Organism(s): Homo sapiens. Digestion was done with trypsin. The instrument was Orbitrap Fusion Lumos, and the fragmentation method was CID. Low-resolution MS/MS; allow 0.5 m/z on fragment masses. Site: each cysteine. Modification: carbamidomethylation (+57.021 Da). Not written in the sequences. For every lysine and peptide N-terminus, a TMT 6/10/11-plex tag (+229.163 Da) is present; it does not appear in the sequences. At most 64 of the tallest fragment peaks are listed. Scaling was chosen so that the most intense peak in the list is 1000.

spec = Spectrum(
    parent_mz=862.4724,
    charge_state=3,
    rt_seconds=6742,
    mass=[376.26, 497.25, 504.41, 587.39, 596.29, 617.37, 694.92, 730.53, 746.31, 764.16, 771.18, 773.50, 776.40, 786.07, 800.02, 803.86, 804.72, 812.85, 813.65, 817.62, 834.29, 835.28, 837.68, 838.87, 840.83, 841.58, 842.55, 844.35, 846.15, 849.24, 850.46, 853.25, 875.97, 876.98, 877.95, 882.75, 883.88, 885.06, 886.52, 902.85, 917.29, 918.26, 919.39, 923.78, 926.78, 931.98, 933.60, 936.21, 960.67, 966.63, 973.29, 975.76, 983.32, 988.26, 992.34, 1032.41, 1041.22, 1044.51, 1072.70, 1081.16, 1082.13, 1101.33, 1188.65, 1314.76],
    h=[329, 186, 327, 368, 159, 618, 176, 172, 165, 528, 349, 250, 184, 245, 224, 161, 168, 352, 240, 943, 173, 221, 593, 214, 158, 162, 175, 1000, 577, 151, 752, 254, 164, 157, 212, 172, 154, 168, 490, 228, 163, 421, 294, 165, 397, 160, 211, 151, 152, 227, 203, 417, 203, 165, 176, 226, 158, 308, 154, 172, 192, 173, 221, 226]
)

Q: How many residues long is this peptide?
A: Its length is 21 residues.

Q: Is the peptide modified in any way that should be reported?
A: Yes. The peptide carries the following: phosphorylation on S12.

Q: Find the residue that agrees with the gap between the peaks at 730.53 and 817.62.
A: It works out to 87.09, which fits serine (S) (residue mass 87.03).

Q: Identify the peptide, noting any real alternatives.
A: {"LSPFVLSAGSGS(+79.97)PSATSILQK": "very likely, 85%", "LSPFVLSAGS(+79.97)GSPSATSILQK": "long shot, 10%"}
Too few site-determining ions to place the modification firmly.

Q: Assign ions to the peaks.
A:
| m/z | ion |
|---|---|
| 376.26 | y_1 |
| 504.41 | y_2 |
| 587.39 | y_9++ |
| 617.37 | y_3 |
| 730.53 | y_4 |
| 771.18 | y_13++ |
| 773.50 | b_5 |
| 817.62 | y_5 |
| 834.29 | b_15++ |
| 850.46 | y_15++ |
| 875.97 | b_16-H2O++ |
| 885.06 | b_16++ |
| 886.52 | b_6 |
| 918.26 | y_6 |
| 919.39 | y_6 isotope |
| 936.21 | b_18-H3PO4++ |
| 1044.51 | b_8 |
| 1188.65 | b_10 |
| 1314.76 | b_12-H3PO4 |

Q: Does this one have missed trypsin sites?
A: No.

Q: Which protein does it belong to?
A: Synergin gamma (SYNRG, Q9UMZ2), residues 908 to 928.